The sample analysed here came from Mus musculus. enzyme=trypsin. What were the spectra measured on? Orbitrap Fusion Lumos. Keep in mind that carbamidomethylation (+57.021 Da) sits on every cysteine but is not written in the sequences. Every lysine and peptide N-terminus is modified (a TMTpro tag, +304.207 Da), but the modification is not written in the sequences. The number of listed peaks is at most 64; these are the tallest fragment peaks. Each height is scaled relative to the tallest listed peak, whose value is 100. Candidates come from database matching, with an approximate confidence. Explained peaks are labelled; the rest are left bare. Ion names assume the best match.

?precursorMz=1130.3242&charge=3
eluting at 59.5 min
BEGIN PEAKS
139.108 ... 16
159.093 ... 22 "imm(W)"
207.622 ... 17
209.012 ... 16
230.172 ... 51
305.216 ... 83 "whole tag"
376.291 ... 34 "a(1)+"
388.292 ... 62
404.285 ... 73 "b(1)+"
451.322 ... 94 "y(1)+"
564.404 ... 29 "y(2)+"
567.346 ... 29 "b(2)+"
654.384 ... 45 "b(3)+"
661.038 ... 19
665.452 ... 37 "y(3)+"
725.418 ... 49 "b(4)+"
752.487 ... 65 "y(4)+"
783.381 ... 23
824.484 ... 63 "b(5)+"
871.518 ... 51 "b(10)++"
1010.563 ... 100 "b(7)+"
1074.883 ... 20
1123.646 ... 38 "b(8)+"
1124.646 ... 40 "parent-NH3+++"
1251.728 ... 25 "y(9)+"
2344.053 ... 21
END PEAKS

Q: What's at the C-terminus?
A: Lysine (K)

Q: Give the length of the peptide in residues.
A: Residue count: 22.

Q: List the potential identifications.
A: VYSAVADLWKPWLGEEAISTLK
Probability correct: 99%

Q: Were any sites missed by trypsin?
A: No site was missed.

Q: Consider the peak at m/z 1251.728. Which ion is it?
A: The signal at m/z 1251.728 corresponds to y(9)+, namely the last 9 residues (GEEAISTLK), charge 1+.

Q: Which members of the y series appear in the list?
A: y1, y2, y3, y4 and y9.

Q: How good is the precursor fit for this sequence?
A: From the calculated m/z, 1130.3161, an error of +7.2 ppm follows.